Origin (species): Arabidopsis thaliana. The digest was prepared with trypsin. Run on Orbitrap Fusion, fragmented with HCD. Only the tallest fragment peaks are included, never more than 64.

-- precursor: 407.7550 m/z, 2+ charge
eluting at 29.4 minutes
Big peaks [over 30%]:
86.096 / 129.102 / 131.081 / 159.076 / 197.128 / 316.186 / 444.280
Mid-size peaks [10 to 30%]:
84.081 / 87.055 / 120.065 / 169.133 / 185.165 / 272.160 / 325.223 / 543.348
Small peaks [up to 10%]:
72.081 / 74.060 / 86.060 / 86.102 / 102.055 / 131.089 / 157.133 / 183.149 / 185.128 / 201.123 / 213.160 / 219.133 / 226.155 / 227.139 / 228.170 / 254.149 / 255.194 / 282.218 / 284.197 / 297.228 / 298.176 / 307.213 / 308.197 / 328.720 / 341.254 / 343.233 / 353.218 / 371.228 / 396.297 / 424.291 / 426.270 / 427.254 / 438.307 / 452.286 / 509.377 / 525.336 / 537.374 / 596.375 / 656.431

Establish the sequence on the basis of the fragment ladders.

The neutral mass of the precursor (m/z 407.7550, 2+) is 813.495 Da.

From a start of water plus a proton (19.018), the y ions read from the C-terminal end:
y1 120.065: +101.047 = T
y2 219.133: +99.068 = V
y3 316.186: +97.053 = P
y4 444.280: +128.094 = K
y5 543.348: +99.068 = V
y6 656.431: +113.083 = L/I
Difference between MH+ and the last y ion: 158.07 = a gap, perhaps A + S, or G + T

Starting from a proton (1.007), the b series reads from the N-terminus:
b2 159.076: +158.069 = a gap, perhaps A + S, or G + T
b3 272.160: +113.084 = L/I
b4 371.228: +99.068 = V
b6 596.375: +225.147 = a gap, perhaps K + P
Delta (MH+ - H2O - last b): 200.12 = a gap, perhaps L/I + S, or T + V

Combined: [gap 158.069]LVKPVT. These steps give only the mass of each gap. L is written for L/I.

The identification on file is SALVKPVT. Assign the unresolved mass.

SA weighs 158.069, for the gap of 158.069.
The whole peptide comes to 813.496 Da, against 813.495 measured.

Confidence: 99%
Explained peaks:
m/z 120.065: y1
m/z 219.133: y2
m/z 316.186: y3
m/z 444.280: y4
m/z 543.348: y5
m/z 656.431: y6
m/z 328.720: y6^2
m/z 159.076: b2
m/z 272.160: b3
m/z 371.228: b4
m/z 596.375: b6
m/z 102.055: y1-H2O
m/z 201.123: y2-H2O
m/z 298.176: y3-H2O
m/z 426.270: y4-H2O
m/z 427.254: y4-NH3
m/z 525.336: y5-H2O
m/z 254.149: b3-H2O
m/z 353.218: b4-H2O
m/z 131.081: a2
m/z 343.233: a4
m/z 157.133: internal AL-CO
m/z 169.133: internal PV-CO
m/z 185.128: internal AL
m/z 185.165: internal LV-CO
m/z 197.128: internal PV
m/z 213.160: internal LV
m/z 226.155: internal KP
m/z 228.170: internal VK
m/z 284.197: internal ALV
m/z 325.223: internal VKP
m/z 341.254: internal LVK
m/z 424.291: internal VKPV
m/z 438.307: internal LVKP
m/z 72.081: imm V
m/z 74.060: imm T
m/z 84.081: imm K-NH3
m/z 86.096: imm L/I